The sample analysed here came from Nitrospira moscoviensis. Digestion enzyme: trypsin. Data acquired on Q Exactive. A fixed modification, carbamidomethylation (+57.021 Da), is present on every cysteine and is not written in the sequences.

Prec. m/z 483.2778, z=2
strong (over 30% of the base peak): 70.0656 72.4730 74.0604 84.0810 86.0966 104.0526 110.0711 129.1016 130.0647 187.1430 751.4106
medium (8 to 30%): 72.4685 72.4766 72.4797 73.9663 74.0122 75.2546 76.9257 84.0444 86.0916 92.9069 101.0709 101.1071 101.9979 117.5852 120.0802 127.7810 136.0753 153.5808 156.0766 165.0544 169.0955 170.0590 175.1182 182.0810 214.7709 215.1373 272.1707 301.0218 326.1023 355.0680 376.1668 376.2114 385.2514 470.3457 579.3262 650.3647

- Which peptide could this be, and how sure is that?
  TLTAGHLPR [high, 99%]

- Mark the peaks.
  a2 = 187.1430 | y7 = 751.4106 | imm(P) = 70.0656 | imm(L/I) = 86.0966 | a1 = 74.0604 | imm(H) = 110.0711 | y1 = 175.1182 | y7++ = 376.2114 | y5 = 579.3262 | y2 = 272.1707 | y6 = 650.3647 | y3 = 385.2514 | b2 = 215.1373

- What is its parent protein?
  Acetoacetate metabolism regulatory protein AtoC (atoC, A0A0K2GF92), residues 379 to 387.